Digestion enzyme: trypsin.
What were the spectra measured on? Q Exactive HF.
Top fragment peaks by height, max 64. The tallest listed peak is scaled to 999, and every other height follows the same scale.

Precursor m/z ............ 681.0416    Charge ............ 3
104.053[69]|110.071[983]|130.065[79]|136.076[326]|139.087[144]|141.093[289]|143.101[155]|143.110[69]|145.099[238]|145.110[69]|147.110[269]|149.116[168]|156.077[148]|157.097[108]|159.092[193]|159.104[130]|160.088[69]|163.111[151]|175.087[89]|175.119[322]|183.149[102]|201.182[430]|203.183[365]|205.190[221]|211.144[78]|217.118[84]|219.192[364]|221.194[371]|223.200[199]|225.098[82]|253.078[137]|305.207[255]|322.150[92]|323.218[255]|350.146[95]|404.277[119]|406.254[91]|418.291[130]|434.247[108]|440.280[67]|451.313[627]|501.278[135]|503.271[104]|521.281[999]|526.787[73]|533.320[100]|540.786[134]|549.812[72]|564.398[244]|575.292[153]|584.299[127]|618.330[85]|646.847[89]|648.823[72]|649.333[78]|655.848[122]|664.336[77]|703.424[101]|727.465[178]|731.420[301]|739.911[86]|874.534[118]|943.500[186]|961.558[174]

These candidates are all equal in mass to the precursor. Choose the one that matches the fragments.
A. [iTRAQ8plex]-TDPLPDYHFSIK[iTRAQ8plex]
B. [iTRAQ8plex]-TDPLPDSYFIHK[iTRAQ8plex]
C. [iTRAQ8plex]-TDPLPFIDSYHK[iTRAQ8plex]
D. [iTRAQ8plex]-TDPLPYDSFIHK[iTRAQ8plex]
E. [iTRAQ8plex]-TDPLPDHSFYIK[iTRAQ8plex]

Which one? E, [iTRAQ8plex]-TDPLPDHSFYIK[iTRAQ8plex].

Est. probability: 0.99
Annotated peaks:
mz,ion
521.281,b2
110.071,immonium H
451.313,y1
136.076,immonium Y
731.420,b4
564.398,y2
943.500,b6
727.465,y3
961.558,y5
575.292,b8-H2O^2+
540.786,b7^2+
584.299,b8^2+
655.848,y8^2+
874.534,y4
503.271,b2-H2O
183.149,int PL-CO
703.424,a4
350.146,int PDH
406.254,b1
646.847,y8-H2O^2+
618.330,b3
225.098,int HS
211.144,int PL
549.812,y6^2+
648.823,b9-H2O^2+